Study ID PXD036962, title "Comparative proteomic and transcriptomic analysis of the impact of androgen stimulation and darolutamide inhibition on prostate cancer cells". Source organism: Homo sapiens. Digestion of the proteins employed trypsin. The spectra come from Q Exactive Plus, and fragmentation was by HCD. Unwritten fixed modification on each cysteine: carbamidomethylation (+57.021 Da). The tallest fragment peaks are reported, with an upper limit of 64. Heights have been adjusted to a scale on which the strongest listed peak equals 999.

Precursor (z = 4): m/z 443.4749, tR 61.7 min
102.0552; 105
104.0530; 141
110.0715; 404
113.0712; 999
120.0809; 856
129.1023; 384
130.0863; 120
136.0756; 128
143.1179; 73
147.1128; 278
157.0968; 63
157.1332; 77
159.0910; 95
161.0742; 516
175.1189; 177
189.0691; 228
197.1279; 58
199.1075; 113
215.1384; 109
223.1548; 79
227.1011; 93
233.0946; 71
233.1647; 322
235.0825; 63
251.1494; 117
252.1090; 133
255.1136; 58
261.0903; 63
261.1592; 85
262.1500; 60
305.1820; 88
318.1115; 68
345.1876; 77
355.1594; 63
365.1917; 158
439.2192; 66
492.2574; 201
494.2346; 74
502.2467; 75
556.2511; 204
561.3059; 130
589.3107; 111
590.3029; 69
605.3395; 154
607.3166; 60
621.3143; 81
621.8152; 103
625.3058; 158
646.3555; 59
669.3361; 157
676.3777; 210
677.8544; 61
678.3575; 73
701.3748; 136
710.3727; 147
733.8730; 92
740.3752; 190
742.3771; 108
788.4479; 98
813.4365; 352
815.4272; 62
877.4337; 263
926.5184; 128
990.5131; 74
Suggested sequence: VGMEINHLHALFM[Oxidation]SR (confidence 99%)
Mods: oxidation on M13; Molecular formula: C77H123N23O21S2; Calculated monoisotopic mass: 1769.8705 Da; Precursor mass error: -0.0 ppm; Cleavages seen: 11 of 14; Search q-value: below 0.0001; Protein: SEC23-interacting protein (SEC23IP, Q9Y6Y8); Residues: 555-569; Taxon: Homo sapiens; Residues whose order the peaks leave open: V1-G2, N6-H7, F12-M13
Identified fragments: 175.1189 [y1] | 262.1500 [y2] | 556.2511 [y4] | 669.3361 [y5] | 740.3752 [y6] | 877.4337 [y7] | 439.2192 [y7++] | 990.5131 [y8] | 621.3143 [y10++] | 677.8544 [y11++] | 742.3771 [y12++] | 157.0968 [b2] | 345.1876 [y3-CH4SO] | 492.2574 [y4-CH4SO] | 605.3395 [y5-CH4SO] | 676.3777 [y6-CH4SO] | 813.4365 [y7-CH4SO] | 926.5184 [y8-CH4SO] | 589.3107 [y10-CH4SO++] | 710.3727 [y12-CH4SO++] | 129.1023 [a2] | 318.1115 [internal GME] | 365.1917 [internal INH] | 494.2346 [internal EINH] | 102.0552 [imm(E)] | 104.0530 [imm(M)] | 110.0715 [imm(H)] | 120.0809 [imm(F)] | 621.8152 [y10++ 13C] | 678.3575 [y11++ 13C]